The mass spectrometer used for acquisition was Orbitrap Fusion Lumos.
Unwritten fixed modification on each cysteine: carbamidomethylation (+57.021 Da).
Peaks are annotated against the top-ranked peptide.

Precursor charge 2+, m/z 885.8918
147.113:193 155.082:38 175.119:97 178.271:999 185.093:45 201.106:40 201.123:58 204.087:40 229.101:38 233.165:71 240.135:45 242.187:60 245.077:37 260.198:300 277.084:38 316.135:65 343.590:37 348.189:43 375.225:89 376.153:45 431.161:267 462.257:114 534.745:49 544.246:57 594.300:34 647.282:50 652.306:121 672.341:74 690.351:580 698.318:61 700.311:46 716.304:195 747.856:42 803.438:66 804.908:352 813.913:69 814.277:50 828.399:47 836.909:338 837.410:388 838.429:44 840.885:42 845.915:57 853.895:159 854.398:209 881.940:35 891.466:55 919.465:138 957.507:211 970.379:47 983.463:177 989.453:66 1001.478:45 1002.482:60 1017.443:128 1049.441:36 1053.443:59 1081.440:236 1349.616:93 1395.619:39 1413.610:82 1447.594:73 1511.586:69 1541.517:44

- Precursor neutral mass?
  The expression (m/z − 1.00728) × 2 evaluates to 1769.769 Da.

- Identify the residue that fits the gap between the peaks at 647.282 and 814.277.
  The spacing comes out at 166.995. That corresponds to serine (S) with phosphorylation, residue mass 166.998.

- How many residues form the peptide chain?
  Number of residues: 15.

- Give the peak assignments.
  147.113: y1 | 155.082: int(PG) | 201.106: int(PM-CO) | 229.101: int(PM) | 242.187: y2-H2O | 260.198: y2 | 277.084: b2 | 316.135: int(PMS) | 375.225: y3 | 376.153: b3 | 431.161: int(PMSD) | 462.257: y4 | 544.246: int(PMSDL) | 647.282: b5 | 672.341: y6-H2O | 690.351: y6 | 698.318: y12^2+ | 716.304: b6-H3PO4 | 747.856: y13^2+ | 803.438: y7 | 814.277: b6 | 836.909: prec-H3PO4^2+ | 837.410: prec-H3PO4^2+ isotope | 853.895: prec-CH4SO^2+ | 854.398: prec-CH4SO^2+ isotope | 957.507: y9 | 983.463: b9-H3PO4 | 1017.443: b9-CH4SO | 1053.443: a9 | 1081.440: b9 | 1395.619: y12 | 1413.610: b13-H3PO4 | 1447.594: b13-CH4SO | 1511.586: b13

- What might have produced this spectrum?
  1. M[+15.9949]EVDRS[+79.9663]PGLPMSDLK | 0.99

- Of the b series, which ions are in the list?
  b2, b3, b5, b6, b9 and b13.

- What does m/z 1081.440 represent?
  Peak at m/z 1081.440, assigned b9: the first 9 residues (MEVDRSPGL), charge 1+.

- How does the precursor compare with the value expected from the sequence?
  That is an error of -2.2 ppm, since the calculated m/z is 885.8937.

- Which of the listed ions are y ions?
  y1, y2, y3, y4, y6, y7, y9, y12 and y13.